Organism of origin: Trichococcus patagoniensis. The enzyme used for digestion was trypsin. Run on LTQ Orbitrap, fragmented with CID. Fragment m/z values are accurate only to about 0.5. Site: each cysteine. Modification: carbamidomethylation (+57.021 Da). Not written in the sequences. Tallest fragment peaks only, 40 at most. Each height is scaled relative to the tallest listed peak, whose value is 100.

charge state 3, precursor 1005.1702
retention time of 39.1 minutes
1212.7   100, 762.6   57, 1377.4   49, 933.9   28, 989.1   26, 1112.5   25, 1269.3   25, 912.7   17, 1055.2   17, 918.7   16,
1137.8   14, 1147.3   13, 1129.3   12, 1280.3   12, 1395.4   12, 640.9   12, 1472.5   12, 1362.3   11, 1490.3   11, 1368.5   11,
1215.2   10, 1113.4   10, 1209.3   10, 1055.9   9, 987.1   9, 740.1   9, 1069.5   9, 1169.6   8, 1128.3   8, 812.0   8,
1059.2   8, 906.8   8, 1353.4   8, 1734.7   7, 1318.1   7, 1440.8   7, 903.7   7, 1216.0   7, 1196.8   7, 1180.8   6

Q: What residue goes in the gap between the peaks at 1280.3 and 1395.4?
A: Taking the difference yields 115.1, in agreement with aspartate (D), residue mass 115.0.

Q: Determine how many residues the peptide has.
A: It has 27 residues.

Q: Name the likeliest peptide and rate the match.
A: FLSEISLNDQPFVKDPDQTVSQYAGSK (high)

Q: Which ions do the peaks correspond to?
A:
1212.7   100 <y22++>, 762.6   57 <y14++>, 1377.4   49 <y25++>, 933.9   28 <y17++>, 989.1   26 <?>, 1112.5   25 <y20++>, 1269.3   25 <y23++>, 912.7   17 <?>, 1055.2   17 <y19++>, 918.7   16 <?>,
1137.8   14 <b20++>, 1147.3   13 <b10>, 1129.3   12 <b10-H2O>, 1280.3   12 <y12>, 1395.4   12 <y13>, 640.9   12 <y12++>, 1472.5   12 <b13-H2O>, 1362.3   11 <b24++>, 1490.3   11 <?>, 1368.5   11 <y25-NH3++ or y25-H2O++>,
1215.2   10 <?>, 1113.4   10 <?>, 1209.3   10 <?>, 1055.9   9 <?>, 987.1   9 <?>, 740.1   9 <y7>, 1069.5   9 <?>, 1169.6   8 <?>, 1128.3   8 <b20-H2O++>, 812.0   8 <y15++>,
1059.2   8 <?>, 906.8   8 <b16-H2O++>, 1353.4   8 <?>, 1734.7   7 <?>, 1318.1   7 <?>, 1440.8   7 <?>, 903.7   7 <?>, 1216.0   7 <?>, 1196.8   7 <?>, 1180.8   6 <b21++>

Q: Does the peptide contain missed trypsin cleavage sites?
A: Yes, 1: after K14.

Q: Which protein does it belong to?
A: Elongation factor Ts (tsf, A0A2T5IK99), residues 234 to 260.